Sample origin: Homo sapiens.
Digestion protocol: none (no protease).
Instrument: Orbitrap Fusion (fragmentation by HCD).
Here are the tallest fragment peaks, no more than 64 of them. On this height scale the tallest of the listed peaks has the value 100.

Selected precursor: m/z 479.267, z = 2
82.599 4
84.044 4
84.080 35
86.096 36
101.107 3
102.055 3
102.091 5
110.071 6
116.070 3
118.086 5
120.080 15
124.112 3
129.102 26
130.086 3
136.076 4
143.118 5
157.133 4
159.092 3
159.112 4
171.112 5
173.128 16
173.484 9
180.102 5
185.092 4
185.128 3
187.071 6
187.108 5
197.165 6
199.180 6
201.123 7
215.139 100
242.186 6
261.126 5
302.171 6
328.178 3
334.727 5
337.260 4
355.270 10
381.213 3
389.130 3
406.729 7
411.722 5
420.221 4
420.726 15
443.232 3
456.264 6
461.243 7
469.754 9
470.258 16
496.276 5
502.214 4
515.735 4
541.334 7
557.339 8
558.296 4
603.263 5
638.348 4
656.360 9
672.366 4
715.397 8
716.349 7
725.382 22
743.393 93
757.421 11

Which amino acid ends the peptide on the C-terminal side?
That is valine (V).

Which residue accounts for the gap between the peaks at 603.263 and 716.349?
The two peaks differ by 113.086; this matches leucine or isoleucine (L/I), residue mass 113.084.

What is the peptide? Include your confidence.
KLLGEDSPV
Probability: 99%
Not ruled out: n/a

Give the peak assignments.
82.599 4 ?
84.044 4 immonium E-H2O
84.080 35 immonium K-NH3
86.096 36 immonium L/I
101.107 3 a1
102.055 3 immonium E
102.091 5 ?
110.071 6 ?
116.070 3 ?
118.086 5 y1
120.080 15 ?
124.112 3 ?
129.102 26 ?
130.086 3 ?
136.076 4 ?
143.118 5 int LG-CO
157.133 4 ?
159.092 3 ?
159.112 4 ?
171.112 5 int LG
173.128 16 ?
173.484 9 ?
180.102 5 ?
185.092 4 int SP
185.128 3 ?
187.071 6 int GE
187.108 5 ?
197.165 6 ?
199.180 6 ?
201.123 7 ?
215.139 100 y2
242.186 6 b2
261.126 5 ?
302.171 6 y3
328.178 3 ?
334.727 5 ?
337.260 4 b3-H2O
355.270 10 b3
381.213 3 ?
389.130 3 int GEDS
406.729 7 ?
411.722 5 b8-H2O^2+
420.221 4 ?
420.726 15 b8^2+
443.232 3 ?
456.264 6 ?
461.243 7 ?
469.754 9 ?
470.258 16 precursor-H2O^2+
496.276 5 ?
502.214 4 ?
515.735 4 ?
541.334 7 b5
557.339 8 ?
558.296 4 ?
603.263 5 y6
638.348 4 b6-H2O
656.360 9 b6
672.366 4 ?
715.397 8 a7
716.349 7 y7
725.382 22 b7-H2O
743.393 93 b7
757.421 11 ?

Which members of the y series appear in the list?
y1, y2, y3, y6 and y7.